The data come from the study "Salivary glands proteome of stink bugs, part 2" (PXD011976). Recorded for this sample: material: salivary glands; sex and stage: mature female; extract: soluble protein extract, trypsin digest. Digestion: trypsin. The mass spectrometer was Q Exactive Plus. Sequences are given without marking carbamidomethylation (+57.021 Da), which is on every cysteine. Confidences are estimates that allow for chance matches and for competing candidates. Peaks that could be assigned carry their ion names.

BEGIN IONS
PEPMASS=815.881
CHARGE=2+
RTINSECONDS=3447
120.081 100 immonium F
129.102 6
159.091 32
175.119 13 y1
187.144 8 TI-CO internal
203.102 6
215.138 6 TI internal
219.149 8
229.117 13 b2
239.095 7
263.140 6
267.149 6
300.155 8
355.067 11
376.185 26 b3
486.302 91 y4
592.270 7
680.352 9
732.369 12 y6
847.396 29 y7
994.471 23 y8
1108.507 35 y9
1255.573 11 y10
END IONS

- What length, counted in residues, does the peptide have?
  It contains 13 residues.

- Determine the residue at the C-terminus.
  The residue is arginine (R).

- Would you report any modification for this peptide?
  No reportable modification.

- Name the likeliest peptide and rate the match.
    LDFFNFDMDPTIR (confidence 99%)